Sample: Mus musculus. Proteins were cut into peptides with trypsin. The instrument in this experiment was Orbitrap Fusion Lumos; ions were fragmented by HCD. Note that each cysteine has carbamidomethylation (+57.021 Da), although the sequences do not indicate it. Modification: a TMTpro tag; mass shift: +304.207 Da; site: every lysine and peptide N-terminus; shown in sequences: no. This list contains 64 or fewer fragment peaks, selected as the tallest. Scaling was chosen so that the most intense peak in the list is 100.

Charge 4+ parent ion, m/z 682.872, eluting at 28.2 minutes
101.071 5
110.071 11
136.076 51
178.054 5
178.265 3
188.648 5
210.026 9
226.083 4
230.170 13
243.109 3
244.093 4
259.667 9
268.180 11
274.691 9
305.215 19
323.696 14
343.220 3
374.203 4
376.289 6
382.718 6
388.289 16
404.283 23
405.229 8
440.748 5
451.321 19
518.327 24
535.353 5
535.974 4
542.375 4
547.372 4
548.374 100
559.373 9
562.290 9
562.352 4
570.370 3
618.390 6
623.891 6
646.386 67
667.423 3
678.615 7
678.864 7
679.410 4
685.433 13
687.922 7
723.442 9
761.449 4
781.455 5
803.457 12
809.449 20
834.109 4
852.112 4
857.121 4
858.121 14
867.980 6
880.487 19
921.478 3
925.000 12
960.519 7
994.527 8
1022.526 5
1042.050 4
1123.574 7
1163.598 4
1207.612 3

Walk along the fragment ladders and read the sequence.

A neutral mass of 2727.459 Da follows from the precursor at m/z 682.872 with charge 4+.

y series from the C-terminal end, starting value H2O + H+ (19.018):
y1 451.321: +432.303 = K(+304.21)
y2 548.374: +97.053 = P
y3 685.433: +137.059 = H
Taking the last y ion from MH+ leaves 2043.03 = a gap that this step does not resolve

b series | from N-terminus | start H+ (1.007):
b1 404.283: +403.276 = V with the terminal +304.21
b2 518.327: +114.044 = N
b3 646.386: +128.059 = Q
b4 809.449: +163.063 = Y
b5 880.487: +71.038 = A
b6 994.527: +114.040 = N
b7 1123.574: +129.047 = E

b 1123.574 plus y 685.433 differs from the neutral mass plus two protons by 920.47 = a gap that this step does not resolve

Combined: VNQYANE{920.47}HPK. These steps give only the mass of each gap.

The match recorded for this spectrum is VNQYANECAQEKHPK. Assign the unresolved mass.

920.47 Da is C[Carbamidomethyl]AQEK[TMTpro], whose residues add up to 920.471.
The whole peptide comes to 2727.458 Da, against 2727.459 measured.

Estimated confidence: very high
Ions assigned: y2+ = 548.37, b3+ = 646.39, immonium Y = 136.08, b2+ = 518.33, b1+ = 404.28, b4+ = 809.45, y1+ = 451.32, b5+ = 880.49, cleaved tag = 305.22, y3+ = 685.43, y8++ = 803.46, y10++ = 925.00, immonium H = 110.07, y2++ = 274.69, y7++ = 723.44, y4++ = 559.37, b6+ = 994.53, y6++ = 687.92, b7+ = 1123.57, precursor-NH3++++ = 678.62, precursor-NH3++++ isotope = 678.86, y11++ = 960.52, y5++ = 623.89, y9++ = 867.98, a1+ = 376.29, a3+ = 618.39, immonium Q = 101.07, a4+ = 781.46, b12++ = 1022.53, int(EK) = 562.35, int(NE) = 244.09, y8+++ = 535.97, y6-NH3++ = 679.41, int(NE-H2O) = 226.08, y12++ = 1042.05, int(AQEK) = 761.45, int(KH-CO) = 542.38, int(KH) = 570.37, y3++ = 343.22, y3-H2O+ = 667.42, int(NQ) = 243.11